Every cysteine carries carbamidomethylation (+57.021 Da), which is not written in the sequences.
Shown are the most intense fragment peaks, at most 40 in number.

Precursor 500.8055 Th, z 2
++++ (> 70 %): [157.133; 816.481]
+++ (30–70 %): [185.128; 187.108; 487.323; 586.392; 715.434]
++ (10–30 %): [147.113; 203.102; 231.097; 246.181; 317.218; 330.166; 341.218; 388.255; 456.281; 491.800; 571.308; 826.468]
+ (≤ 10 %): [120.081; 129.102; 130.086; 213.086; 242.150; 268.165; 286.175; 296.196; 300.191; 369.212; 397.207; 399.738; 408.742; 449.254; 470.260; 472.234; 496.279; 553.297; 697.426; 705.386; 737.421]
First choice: ALTEVVAAVK
How sure: 99%
Modifications: none
Chemical formula: C45H81N11O14
Calculated monoisotopic mass: 999.5964 Da
Intensity explained: 82%
From protein: 2-Hydroxyacid oxidase 2 (HAO2, Q9NYQ3)
Residues: 260-269
Species: Homo sapiens
Neutral mass: 999.596 Da
Peak labels: {"129.102": "y1-H2O", "130.086": "y1-NH3", "147.113": "y1", "157.133": "a2", "185.128": "b2", "203.102": "TE-CO internal", "213.086": "TE-H2O internal", "231.097": "TE internal", "242.150": "VAA internal", "246.181": "y2", "268.165": "b3-H2O", "286.175": "b3", "300.191": "y3-NH3", "317.218": "y3", "330.166": "TEV internal", "341.218": "VVAA internal", "388.255": "y4", "397.207": "b4-H2O", "399.738": "y8-H2O++", "408.742": "y8++", "456.281": "y9-H2O++", "487.323": "y5", "491.800": "p-H2O++", "496.279": "b5-H2O", "586.392": "y6", "697.426": "y7-H2O", "715.434": "y7", "737.421": "b8-H2O", "816.481": "y8"}

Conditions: Organism: Homo sapiens. Fragmentation technique: HCD.